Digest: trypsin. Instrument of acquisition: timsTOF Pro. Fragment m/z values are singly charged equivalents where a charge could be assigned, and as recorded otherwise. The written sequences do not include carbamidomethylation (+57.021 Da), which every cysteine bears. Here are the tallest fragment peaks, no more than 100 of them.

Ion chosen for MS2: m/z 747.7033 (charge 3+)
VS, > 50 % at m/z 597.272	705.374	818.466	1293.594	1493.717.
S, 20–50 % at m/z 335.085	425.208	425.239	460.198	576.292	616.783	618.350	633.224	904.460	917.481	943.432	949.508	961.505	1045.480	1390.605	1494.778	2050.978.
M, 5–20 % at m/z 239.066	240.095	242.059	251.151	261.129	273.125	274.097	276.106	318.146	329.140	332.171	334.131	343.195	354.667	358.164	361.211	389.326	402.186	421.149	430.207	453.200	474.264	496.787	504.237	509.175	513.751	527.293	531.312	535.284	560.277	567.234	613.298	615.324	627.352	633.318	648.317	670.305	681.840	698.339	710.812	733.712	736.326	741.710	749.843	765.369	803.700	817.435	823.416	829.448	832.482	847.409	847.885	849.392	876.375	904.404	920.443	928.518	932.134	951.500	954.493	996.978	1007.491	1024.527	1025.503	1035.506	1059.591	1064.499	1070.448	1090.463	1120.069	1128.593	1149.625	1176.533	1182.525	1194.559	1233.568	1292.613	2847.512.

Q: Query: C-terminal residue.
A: Residue: lysine (K).

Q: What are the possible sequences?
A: LHTSHCLASGEVMISSLGDVK (confidence 99%)

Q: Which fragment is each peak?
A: y3 +DVK at 361.211, y5 +LG at 531.312, y6 +S at 618.350, y7 +S at 705.374, y8 +I at 818.466, y9 +M at 949.508, b2 +LH at 251.151, b5 +TSH at 576.292, b6 +C at 736.326, b7^2 +L at 425.208, b8 +A at 920.443, b9 +S at 1007.491, b9^2 at 504.237, b10 +G at 1064.499, b11^2 +E at 597.272, b12 +V at 1292.613, y3-H2O at 343.195, p-H2O^3 at 741.710

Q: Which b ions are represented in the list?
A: b2, b5, b6, b7, b8, b9, b10, b11 and b12.